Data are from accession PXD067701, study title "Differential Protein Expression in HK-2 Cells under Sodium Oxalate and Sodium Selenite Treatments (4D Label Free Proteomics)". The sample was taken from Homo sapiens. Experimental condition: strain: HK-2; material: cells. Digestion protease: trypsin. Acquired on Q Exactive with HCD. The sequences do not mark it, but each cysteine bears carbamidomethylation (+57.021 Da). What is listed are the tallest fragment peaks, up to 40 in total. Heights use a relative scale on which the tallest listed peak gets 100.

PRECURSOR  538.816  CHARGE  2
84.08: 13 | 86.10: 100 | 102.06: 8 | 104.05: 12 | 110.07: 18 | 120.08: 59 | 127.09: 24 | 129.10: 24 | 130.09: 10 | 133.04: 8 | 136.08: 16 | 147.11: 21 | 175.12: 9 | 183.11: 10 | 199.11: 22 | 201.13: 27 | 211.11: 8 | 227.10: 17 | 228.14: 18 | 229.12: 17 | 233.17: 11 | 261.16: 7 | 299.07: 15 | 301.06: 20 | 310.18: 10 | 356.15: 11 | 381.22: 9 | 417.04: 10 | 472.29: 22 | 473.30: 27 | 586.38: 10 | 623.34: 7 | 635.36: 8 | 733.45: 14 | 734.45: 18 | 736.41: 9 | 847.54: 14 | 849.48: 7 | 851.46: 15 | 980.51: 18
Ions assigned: 147.11 -> y1 | 635.36 -> y6 | 736.41 -> y7 | 849.48 -> y8 | 228.14 -> b2 | 129.10 -> y1-H2O | 130.09 -> y1-NH3 | 211.11 -> b2-NH3 | 84.08 -> imm. K-NH3 | 86.10 -> imm. L/I | 120.08 -> imm. F
Peptide: INLTGFLNGK - fairly confident
Modifications: none | Chemical formula: C49H81N13O14 | Matched intensity: 40% | Protein match: Serine/arginine repetitive matrix protein 1 (SRRM1, Q8IYB3) | Neutral mass: 1075.617 Da | Order not fixed by the main ion series: I1-N2, G5-G9